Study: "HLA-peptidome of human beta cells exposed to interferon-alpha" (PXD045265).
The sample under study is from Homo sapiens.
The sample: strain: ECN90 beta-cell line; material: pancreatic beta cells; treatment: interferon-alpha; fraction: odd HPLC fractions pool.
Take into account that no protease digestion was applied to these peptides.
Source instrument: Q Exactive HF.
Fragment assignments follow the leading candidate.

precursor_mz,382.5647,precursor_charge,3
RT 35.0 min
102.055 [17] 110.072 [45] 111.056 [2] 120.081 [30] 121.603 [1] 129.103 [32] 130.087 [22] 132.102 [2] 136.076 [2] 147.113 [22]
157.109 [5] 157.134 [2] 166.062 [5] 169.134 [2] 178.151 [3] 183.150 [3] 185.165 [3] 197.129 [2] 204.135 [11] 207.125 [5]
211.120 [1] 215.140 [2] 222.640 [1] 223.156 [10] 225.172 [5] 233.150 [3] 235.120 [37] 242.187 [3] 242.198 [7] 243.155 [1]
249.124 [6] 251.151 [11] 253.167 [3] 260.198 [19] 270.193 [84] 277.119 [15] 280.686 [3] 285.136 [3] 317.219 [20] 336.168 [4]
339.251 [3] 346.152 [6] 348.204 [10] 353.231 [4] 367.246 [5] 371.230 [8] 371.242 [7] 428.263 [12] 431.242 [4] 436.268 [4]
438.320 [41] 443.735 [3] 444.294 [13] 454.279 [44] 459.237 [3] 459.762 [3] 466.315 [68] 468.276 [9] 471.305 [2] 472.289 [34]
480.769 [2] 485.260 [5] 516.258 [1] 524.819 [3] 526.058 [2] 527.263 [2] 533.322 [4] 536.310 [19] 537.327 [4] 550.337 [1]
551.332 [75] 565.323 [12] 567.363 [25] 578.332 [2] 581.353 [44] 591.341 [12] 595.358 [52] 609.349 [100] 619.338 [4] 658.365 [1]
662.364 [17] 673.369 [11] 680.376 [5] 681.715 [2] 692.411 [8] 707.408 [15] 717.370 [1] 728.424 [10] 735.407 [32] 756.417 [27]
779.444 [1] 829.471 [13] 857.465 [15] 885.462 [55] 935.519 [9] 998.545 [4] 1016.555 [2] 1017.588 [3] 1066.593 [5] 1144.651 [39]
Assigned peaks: y1 +K 147.113 | y2 +G 204.135 | y3 +I 317.219 | y4 +H 454.279 | y5 +P 551.332 | y6 +E 680.376 | y7 +V 779.444 | b2 +RL 270.193 | b3 +P 367.246 | b4 +V 466.315 | b5 +E 595.358 | b6 +P 692.411 | b7 +H 829.471 | y1-H2O 129.103 | y1-NH3 130.087 | y4-H2O 436.268 | y6-H2O 662.364 | b2-NH3 253.167 | b5-NH3 578.332 | a2 242.198 | a3 339.251 | a4 438.320 | a5 567.363 | int(PHI) 348.204 | immonium E 102.055 | immonium H 110.072
What it could be:
- RLPVEPHIGK [high, 99%]
Molecular formula: C52H88N16O13; Share of listed intensity explained: 46%; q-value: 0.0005
Probable second peptide in the scan: RITTHFELK/3 at m/z 382.22, with y2 260.198 | b3 371.242 | b4 472.289 | y4 536.310 | b5 609.349 | y5 673.369 | b6 756.417 | b7 885.462 | b8 998.545